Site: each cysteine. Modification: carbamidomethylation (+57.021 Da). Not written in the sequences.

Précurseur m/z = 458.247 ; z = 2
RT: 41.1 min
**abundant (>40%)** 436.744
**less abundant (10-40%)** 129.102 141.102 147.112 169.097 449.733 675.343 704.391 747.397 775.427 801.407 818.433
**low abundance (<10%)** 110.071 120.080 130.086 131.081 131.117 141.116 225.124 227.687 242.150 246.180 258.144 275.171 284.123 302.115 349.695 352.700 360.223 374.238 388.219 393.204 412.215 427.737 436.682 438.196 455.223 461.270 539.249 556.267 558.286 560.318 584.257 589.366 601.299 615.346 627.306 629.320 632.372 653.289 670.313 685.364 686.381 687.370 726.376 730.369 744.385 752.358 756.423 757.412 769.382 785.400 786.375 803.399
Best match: KGPDGTNVK
Probability correct: 0.98
Other candidates: -
Modified residues: none
Molecular formula: C38H66N12O14
Calculated mass: 914.4821 Da
Share of listed intensity explained: 26%
Source protein: Calsyntenin-1 (CLSTN1, O94985)
Termini: one end was not made by the enzyme
Residues the ladder does not order: K1-G2, P3-G5
Interpreted peaks: y1-H2O 129.102, y1-NH3 130.086, y1 147.112, b2-NH3 169.097, y2 246.180, y3 360.223, b5-NH3 438.196, precursor-NH3 2+ 449.733, b5 455.223, y4 461.270, b6-NH3 539.249, b6 556.267, b7-NH3 653.289, b7 670.313, y7 730.369, b8-NH3 752.358, b8 769.382

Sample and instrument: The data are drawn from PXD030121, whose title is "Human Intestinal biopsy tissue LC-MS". Source organism: Homo sapiens. Sample conditions: material: colon biopsy tissue; clinical group: severe ulcerative colitis; treatment: none (no infliximab history). Digested with trypsin. Instrument: Orbitrap Exploris 480; fragmentation: HCD.